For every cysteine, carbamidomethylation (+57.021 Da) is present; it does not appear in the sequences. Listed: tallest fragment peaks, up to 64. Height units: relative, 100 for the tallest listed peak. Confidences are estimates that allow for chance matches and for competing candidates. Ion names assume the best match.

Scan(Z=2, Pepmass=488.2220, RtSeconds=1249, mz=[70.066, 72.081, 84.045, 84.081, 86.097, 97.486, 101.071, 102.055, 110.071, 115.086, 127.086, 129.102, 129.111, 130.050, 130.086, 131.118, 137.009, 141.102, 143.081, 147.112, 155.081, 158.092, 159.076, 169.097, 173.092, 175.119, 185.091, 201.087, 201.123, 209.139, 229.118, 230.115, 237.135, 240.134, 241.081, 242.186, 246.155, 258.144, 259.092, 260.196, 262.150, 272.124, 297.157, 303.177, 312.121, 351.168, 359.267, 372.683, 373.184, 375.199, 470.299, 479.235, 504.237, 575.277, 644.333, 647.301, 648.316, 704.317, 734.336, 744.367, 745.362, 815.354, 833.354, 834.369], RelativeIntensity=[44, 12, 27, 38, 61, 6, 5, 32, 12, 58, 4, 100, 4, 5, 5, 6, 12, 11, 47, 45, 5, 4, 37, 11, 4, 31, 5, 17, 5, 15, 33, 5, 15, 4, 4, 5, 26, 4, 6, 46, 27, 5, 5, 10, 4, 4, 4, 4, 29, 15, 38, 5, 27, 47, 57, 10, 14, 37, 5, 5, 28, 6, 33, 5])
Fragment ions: Imm-E-H2O at 84.045, Imm-E at 102.055, a2 at 115.086, b2 at 143.081, y1-NH3 at 158.092, y1 at 175.119, y2 at 246.155, b3 at 272.124, y3 at 375.199, y4 at 504.237, y5 at 575.277, y6 at 704.317, y7-H2O at 815.354, y7 at 833.354
Peptide call: AAEEAEEAR (99%)
Chemical formula: C38H62N12O18; Calculated mass: 974.4305 Da; Precursor mass error: -1.1 ppm; Share of listed intensity explained: 32%; Neutral mass: 974.429 Da; Order not fixed by the main ion series: none

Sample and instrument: Species listed for the study: Macaca mulatta and Rattus norvegicus. Sample details: material: dorsolateral prefrontal cortex; time: 19.5 years of age; age group: aged, low tau phosphorylation; extract: heat-stable fraction, total lysate (unenriched). Digestion protease: trypsin. The measurements were made on Q Exactive.